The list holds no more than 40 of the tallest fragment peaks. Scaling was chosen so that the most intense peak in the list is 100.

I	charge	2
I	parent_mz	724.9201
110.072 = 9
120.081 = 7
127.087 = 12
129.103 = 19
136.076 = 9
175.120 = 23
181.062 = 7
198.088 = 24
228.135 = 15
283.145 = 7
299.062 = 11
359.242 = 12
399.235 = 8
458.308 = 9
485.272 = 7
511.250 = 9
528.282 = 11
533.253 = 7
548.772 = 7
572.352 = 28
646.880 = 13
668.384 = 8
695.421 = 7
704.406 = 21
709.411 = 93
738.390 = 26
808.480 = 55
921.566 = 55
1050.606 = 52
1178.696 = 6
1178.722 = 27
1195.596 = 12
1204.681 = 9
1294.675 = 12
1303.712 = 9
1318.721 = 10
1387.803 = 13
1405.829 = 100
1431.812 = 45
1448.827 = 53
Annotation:
175.120	y1 +R
359.242	y3 +AL
458.308	y4 +V
572.352	y5 +N
709.411	y6 +H
808.480	y7 +V
921.566	y8 +L
1050.606	y9 +E
668.384	y11^2+ +NK[Carbamyl]
228.135	b2 +LN
399.235	b3 +K[Carbamyl]
528.282	b4 +E
1204.681	y10-NH3
1318.721	y11-NH3
511.250	b4-NH3
110.072	immonium H
Best candidate: LNK[Carbamyl]ELVHNVALR, 90%
Theoretical neutral mass: 1447.8259 Da
Explained intensity: 47%
Cleavages seen: 10 of 11
Residues whose order the peaks leave open: A10-L11

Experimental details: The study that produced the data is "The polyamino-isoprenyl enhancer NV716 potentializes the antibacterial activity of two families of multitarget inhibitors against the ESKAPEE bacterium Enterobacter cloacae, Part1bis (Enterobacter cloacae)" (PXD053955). In terms of species, the sample is from Enterobacter cloacae. Protein cleavage by trypsin. Tandem mass spectra were obtained on Q Exactive Plus. Fragments with a clear isotope pattern were recalculated as singly charged ions.